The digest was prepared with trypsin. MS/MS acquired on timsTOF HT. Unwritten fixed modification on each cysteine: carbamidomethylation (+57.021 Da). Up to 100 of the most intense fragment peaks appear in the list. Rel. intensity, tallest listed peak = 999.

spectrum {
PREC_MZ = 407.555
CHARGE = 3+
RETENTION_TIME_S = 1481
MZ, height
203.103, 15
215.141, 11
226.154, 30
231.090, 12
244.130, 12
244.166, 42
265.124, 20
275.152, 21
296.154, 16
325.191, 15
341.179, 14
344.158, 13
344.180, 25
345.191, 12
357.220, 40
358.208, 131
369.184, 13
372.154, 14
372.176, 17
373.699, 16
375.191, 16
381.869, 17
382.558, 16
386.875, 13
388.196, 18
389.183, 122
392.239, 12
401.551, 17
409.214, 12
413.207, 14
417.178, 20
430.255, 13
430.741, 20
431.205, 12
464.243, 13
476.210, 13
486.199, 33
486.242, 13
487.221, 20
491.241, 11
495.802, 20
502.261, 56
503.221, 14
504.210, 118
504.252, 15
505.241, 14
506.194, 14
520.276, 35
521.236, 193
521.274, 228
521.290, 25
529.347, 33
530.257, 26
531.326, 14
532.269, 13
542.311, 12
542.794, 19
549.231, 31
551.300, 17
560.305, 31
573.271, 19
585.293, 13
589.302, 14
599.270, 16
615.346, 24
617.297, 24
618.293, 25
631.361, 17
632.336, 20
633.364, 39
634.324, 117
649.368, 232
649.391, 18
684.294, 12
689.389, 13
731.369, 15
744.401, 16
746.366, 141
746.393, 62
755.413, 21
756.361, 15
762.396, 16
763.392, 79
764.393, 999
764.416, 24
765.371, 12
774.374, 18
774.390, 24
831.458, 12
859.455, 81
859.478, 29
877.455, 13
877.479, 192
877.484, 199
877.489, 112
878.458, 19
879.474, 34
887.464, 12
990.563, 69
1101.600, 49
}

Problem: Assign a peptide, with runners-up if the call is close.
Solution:
* TEIIDKYNPK (99%)

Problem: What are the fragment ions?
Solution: 244.17: y2; 358.21: y3; 521.27: y4; 649.37: y5; 325.19: y5²⁺; 764.39: y6; 877.48: y7; 990.56: y8; 560.31: y9²⁺; 344.18: b3; 226.15: y2-H2O; 341.18: y3-NH3; 504.25: y4-NH3; 632.34: y5-NH3; 746.39: y6-H2O; 373.70: y6-H2O²⁺; 859.48: y7-H2O; 1101.60: y9-H2O; 551.30: y9-H2O²⁺; 203.10: a2; 401.55: prec-H2O³⁺; 244.13: int. DK; 520.28: int. IDKY; 521.24: int. DKYN

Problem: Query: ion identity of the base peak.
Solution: Identity of m/z 764.393: y6 - the last 6 residues (DKYNPK), charge 1+.

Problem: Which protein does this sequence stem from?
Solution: RHS repeat-associated core domain-containing protein (D1632_15395, A0A3M7L9P9), residues 1041 to 1050.

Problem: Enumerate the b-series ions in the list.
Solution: b3.